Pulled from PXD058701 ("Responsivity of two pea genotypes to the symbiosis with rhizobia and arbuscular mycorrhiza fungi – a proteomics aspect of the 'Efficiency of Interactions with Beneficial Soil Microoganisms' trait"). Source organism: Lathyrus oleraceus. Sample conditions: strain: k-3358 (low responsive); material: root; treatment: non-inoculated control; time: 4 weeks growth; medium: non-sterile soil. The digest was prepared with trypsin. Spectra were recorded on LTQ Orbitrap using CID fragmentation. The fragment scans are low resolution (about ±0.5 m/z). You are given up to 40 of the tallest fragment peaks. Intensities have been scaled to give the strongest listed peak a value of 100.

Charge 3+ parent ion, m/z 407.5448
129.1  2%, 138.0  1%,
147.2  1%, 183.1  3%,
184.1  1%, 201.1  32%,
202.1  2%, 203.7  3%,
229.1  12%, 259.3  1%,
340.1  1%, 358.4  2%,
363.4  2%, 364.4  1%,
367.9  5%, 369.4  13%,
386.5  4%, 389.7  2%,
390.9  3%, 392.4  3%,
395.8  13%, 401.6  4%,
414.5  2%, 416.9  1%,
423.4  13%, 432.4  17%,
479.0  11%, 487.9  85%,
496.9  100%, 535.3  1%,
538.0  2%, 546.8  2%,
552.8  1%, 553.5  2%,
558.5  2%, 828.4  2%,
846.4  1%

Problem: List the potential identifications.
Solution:
- DLEEKAEMKK 99%

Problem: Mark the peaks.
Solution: a2 201.1, y3++ 203.7, b2 229.1, y6++ 367.9, y9+++ 369.4, prec-H2O+++ 401.6, y7-H2O++ 423.4, y7++ 432.4, y8-H2O++ 487.9, y8++ 496.9, y9++ 553.5

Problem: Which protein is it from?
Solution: Sucrose synthase (Sus1, Q9T0M9, Pisum sativum), residues 617 to 626 (shared; other genes: 1).

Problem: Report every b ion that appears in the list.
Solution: b2.

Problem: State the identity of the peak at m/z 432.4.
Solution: Assignment for m/z 432.4: y7++, i.e. the last 7 residues (EKAEMKK), charge 2+.

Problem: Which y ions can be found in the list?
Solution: y3, y6, y7, y8 and y9.